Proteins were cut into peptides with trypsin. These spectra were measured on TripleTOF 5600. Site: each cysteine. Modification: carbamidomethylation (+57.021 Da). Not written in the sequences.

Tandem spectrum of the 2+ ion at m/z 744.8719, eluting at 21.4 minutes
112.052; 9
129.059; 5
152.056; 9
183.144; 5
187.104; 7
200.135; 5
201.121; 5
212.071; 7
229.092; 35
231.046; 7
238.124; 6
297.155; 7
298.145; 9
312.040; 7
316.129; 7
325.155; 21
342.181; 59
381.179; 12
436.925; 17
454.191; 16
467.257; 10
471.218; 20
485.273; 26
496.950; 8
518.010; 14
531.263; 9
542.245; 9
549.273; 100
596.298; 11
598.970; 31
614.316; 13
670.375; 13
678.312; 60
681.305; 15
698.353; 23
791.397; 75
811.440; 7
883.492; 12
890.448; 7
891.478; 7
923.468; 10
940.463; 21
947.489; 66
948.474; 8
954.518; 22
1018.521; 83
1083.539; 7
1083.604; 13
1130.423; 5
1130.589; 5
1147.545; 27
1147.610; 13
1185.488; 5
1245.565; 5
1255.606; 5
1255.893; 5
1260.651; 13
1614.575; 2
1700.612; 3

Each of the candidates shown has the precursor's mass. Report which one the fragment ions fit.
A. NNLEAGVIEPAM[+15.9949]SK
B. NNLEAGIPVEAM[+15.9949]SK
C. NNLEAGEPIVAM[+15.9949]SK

Pick A, NNLEAGVIEPAM[+15.9949]SK.

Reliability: 99%
Ions assigned: 212.071 b2-NH3; 229.092 b2; 325.155 b3-NH3; 342.181 b3; 381.179 y3; 454.191 b4-NH3; 471.218 b4; 485.273 y5-CH4SO; 531.263 y5-H2O; 549.273 y5; 614.316 y6-CH4SO; 678.312 y6; 698.353 b7; 791.397 y7; 811.440 b8; 883.492 y9-CH4SO; 890.448 y8; 940.463 b9; 947.489 y9; 1018.521 y10; 1147.545 y11; 1255.606 b12; 1260.651 y12